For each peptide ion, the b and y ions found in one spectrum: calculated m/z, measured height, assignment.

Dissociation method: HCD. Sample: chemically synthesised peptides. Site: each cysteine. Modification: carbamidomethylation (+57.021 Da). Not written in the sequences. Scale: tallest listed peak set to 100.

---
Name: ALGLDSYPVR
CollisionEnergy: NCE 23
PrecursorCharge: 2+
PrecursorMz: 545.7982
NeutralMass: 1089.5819
peaks:
  - [175.119, 2, "y1"]
  - [185.128, 37, "b2"]
  - [242.150, 23, "b3"]
  - [355.234, 13, "b4"]
  - [371.240, 18, "y3"]
  - [453.738, 9, "y8^2+"]
  - [470.261, 8, "b5"]
  - [510.280, 12, "y9^2+"]
  - [534.303, 10, "y4"]
  - [557.293, 1, "b6"]
  - [621.336, 24, "y5"]
  - [720.356, 3, "b7"]
  - [736.362, 68, "y6"]
  - [849.446, 12, "y7"]
  - [906.468, 100, "y8"]

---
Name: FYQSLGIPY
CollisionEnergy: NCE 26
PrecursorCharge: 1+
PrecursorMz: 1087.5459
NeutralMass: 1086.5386
peaks:
  - [279.134, 28, "y2"]
  - [311.139, 11, "b2"]
  - [392.218, 5, "y3"]
  - [439.198, 39, "b3"]
  - [526.230, 12, "b4"]
  - [562.324, 2, "y5"]
  - [639.314, 17, "b5"]
  - [696.335, 100, "b6"]
  - [809.419, 89, "b7"]
  - [906.472, 3, "b8"]

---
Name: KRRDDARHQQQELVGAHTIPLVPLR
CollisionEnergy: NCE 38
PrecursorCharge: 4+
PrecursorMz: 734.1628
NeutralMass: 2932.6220
peaks:
  - [175.119, 21, "y1"]
  - [285.203, 2, "b2"]
  - [288.203, 2, "y2"]
  - [336.183, 2, "b5^2+"]
  - [347.734, 5, "y6^2+"]
  - [385.256, 13, "y3"]
  - [441.304, 3, "b3"]
  - [484.324, 6, "y4"]
  - [516.929, 12, "b12^3+"]
  - [554.624, 7, "b13^3+"]
  - [556.331, 5, "b4"]
  - [587.647, 3, "b14^3+"]
  - [597.408, 5, "y5"]
  - [606.654, 9, "b15^3+"]
  - [630.333, 7, "b16^3+"]
  - [671.358, 6, "b5"]
  - [676.019, 3, "b17^3+"]
  - [694.461, 100, "y6"]
  - [709.702, 2, "b18^3+"]
  - [710.369, 3, "b11^2+"]
  - [774.891, 5, "b12^2+"]
  - [807.545, 13, "y7"]
  - [817.442, 3, "b21^3+"]
  - [831.433, 5, "b13^2+"]
  - [880.967, 4, "b14^2+"]
  - [908.593, 13, "y8"]
  - [909.478, 7, "b15^2+"]
  - [944.996, 20, "b16^2+"]

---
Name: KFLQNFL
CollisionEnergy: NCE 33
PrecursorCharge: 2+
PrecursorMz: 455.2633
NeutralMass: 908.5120
peaks:
  - [132.102, 100, "y1"]
  - [276.171, 27, "b2"]
  - [279.170, 44, "y2"]
  - [316.182, 13, "b5^2+"]
  - [389.255, 77, "b3"]
  - [517.313, 44, "b4"]
  - [631.356, 87, "b5"]
  - [778.425, 27, "b6"]

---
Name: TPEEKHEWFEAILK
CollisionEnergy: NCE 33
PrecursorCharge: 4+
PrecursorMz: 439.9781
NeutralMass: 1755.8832
peaks:
  - [147.113, 79, "y1"]
  - [187.144, 6, "y3^2+"]
  - [199.108, 23, "b2"]
  - [222.663, 3, "y4^2+"]
  - [260.197, 100, "y2"]
  - [328.150, 5, "b3"]
  - [346.494, 2, "b8^3+"]
  - [361.677, 3, "b6^2+"]
  - [373.281, 34, "y3"]
  - [395.517, 2, "b9^3+"]
  - [426.198, 6, "b7^2+"]
  - [444.318, 53, "y4"]
  - [457.193, 4, "b4"]
  - [462.210, 3, "b11^3+"]
  - [519.238, 17, "b8^2+"]
  - [552.619, 3, "y13^3+"]
  - [573.361, 13, "y5"]
  - [585.288, 4, "b5"]
  - [592.772, 18, "b9^2+"]
  - [657.293, 6, "b10^2+"]
  - [692.812, 3, "b11^2+"]
  - [720.429, 3, "y6"]
  - [851.389, 5, "b7"]
  - [1037.469, 2, "b8"]

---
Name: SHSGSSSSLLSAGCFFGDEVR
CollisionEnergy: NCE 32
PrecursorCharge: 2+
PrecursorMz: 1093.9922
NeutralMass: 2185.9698
peaks:
  - [175.119, 17, "y1"]
  - [225.098, 100, "b2"]
  - [274.187, 17, "y2"]
  - [312.130, 22, "b3"]
  - [403.230, 21, "y3"]
  - [456.184, 8, "b5"]
  - [575.278, 22, "y5"]
  - [717.280, 6, "b8"]
  - [722.347, 7, "y6"]
  - [830.364, 23, "b9"]
  - [869.415, 6, "y7"]
  - [943.448, 37, "b10"]
  - [1029.446, 8, "y8"]
  - [1030.480, 18, "b11"]
  - [1050.476, 9, "y20^2+"]
  - [1086.467, 56, "y9"]
  - [1101.517, 7, "b12"]
  - [1157.504, 44, "y10"]
  - [1244.536, 76, "y11"]
  - [1357.620, 52, "y12"]
  - [1470.705, 18, "y13"]
  - [1557.737, 15, "y14"]
  - [1644.769, 9, "y15"]
  - [1731.801, 6, "y16"]
  - [1875.854, 7, "y18"]
  - [1962.886, 9, "y19"]

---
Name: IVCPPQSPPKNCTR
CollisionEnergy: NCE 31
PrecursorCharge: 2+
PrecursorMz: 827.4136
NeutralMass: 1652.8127
peaks:
  - [175.119, 1, "y1"]
  - [213.160, 5, "b2"]
  - [373.190, 9, "b3"]
  - [550.240, 2, "y4"]
  - [592.796, 14, "y10^2+"]
  - [641.322, 100, "y11^2+"]
  - [721.337, 34, "y12^2+"]
  - [770.872, 2, "y13^2+"]
  - [775.388, 2, "y6"]
  - [782.387, 3, "b7"]
  - [872.441, 22, "y7"]
  - [959.473, 9, "y8"]
  - [1087.531, 3, "y9"]
  - [1184.584, 16, "y10"]
  - [1281.637, 25, "y11"]
  - [1441.667, 2, "y12"]

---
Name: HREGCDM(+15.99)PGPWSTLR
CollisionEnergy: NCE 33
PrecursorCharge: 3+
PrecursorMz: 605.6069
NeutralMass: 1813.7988
peaks:
  - [175.119, 13, "y1"]
  - [212.109, 1, "b3^2+"]
  - [288.203, 3, "y2"]
  - [294.167, 7, "b2"]
  - [320.635, 2, "b5^2+"]
  - [378.148, 100, "b6^2+"]
  - [380.211, 29, "y6^2+"]
  - [389.251, 5, "y3"]
  - [408.722, 2, "y7^2+"]
  - [423.210, 1, "b3"]
  - [451.666, 71, "b7^2+"]
  - [457.248, 22, "y8^2+"]
  - [476.283, 21, "y4"]
  - [480.231, 2, "b4"]
  - [500.192, 3, "b8^2+"]
  - [528.703, 17, "b9^2+"]
  - [577.229, 1, "b10^2+"]
  - [640.262, 2, "b5"]
  - [662.362, 19, "y5"]
  - [670.269, 1, "b11^2+"]
  - [755.289, 37, "b6"]
  - [759.415, 81, "y6"]
  - [816.436, 37, "y7"]
  - [902.324, 20, "b7"]
  - [913.489, 67, "y8"]
  - [1056.399, 5, "b9"]
  - [1060.524, 2, "y9"]

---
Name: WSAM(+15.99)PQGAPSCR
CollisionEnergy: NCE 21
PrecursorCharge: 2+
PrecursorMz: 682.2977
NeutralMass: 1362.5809
peaks:
  - [436.706, 9, "y8^2+"]
  - [492.191, 55, "b4"]
  - [510.223, 9, "y9^2+"]
  - [519.234, 36, "y4"]
  - [545.742, 18, "y10^2+"]
  - [647.293, 18, "y6"]
  - [845.361, 18, "b8"]
  - [872.404, 100, "y8"]

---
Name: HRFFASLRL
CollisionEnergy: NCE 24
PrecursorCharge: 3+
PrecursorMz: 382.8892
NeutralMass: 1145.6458
peaks:
  - [132.102, 20, "y1"]
  - [147.587, 10, "b2^2+"]
  - [221.121, 10, "b3^2+"]
  - [294.167, 10, "b2"]
  - [294.656, 60, "b4^2+"]
  - [330.174, 50, "b5^2+"]
  - [373.690, 20, "b6^2+"]
  - [401.287, 30, "y3"]
  - [488.319, 100, "y4"]
  - [505.301, 50, "y8^2+"]
  - [559.356, 70, "y5"]
  - [588.304, 20, "b4"]

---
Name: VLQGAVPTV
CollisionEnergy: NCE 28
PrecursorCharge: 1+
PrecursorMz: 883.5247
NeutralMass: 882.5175
peaks:
  - [213.160, 7, "b2"]
  - [219.134, 4, "y2"]
  - [316.187, 54, "y3"]
  - [341.218, 39, "b3"]
  - [398.240, 5, "b4"]
  - [415.255, 19, "y4"]
  - [469.277, 100, "b5"]
  - [568.345, 59, "b6"]
  - [665.398, 2, "b7"]
  - [671.372, 3, "y7"]
  - [766.446, 2, "b8"]